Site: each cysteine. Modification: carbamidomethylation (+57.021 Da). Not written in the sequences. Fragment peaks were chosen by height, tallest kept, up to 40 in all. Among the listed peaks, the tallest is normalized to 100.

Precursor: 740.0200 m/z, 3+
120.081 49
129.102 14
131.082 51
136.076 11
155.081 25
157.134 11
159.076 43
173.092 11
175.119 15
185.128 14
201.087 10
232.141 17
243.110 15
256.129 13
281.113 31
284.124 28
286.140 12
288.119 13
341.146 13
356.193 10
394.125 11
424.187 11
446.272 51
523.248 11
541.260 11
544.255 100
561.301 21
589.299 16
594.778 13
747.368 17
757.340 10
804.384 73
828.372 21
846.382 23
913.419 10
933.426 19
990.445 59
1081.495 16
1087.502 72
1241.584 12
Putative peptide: SAESSVDVALATPGEGGEDTLGR
Match confidence: 99%
Chemical formula: C90H148N26O39 | Calculated monoisotopic mass: 2217.0397 Da | Error: -0.7 ppm | Matched intensity: 78% | Bond coverage: 13 of 22 | Source protein: Immunoglobulin superfamily containing leucine-rich repeat protein (ISLR, O14498) | Protein positions: 335-357 | Residues the ladder does not order: S1-A2, S4-A9, L10-A11, G17-E18, T20-L21
Annotated peaks:
| m/z | ion |
|---|---|
| 131.082 | a2+ |
| 155.081 | internal PG |
| 157.134 | internal AL-CO |
| 159.076 | b2+ |
| 173.092 | internal AT |
| 175.119 | y1+ |
| 185.128 | internal AL |
| 201.087 | internal AE |
| 232.141 | y2+ |
| 256.129 | internal TPG |
| 284.124 | internal PGE |
| 286.140 | internal DVA |
| 288.119 | b3+ |
| 341.146 | internal PGEG |
| 446.272 | y4+ |
| 544.255 | y11++ |
| 561.301 | y5+ |
| 594.778 | y12++ |
| 747.368 | y7+ |
| 757.340 | b8-H2O+ |
| 804.384 | y8+ |
| 828.372 | b9-H2O+ |
| 846.382 | b9+ |
| 933.426 | y9+ |
| 990.445 | y10+ |
| 1087.502 | y11+ |
| 1241.584 | y13-H2O+ |

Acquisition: The sample was prepared from Homo sapiens. The spectra were recorded with HCD fragmentation.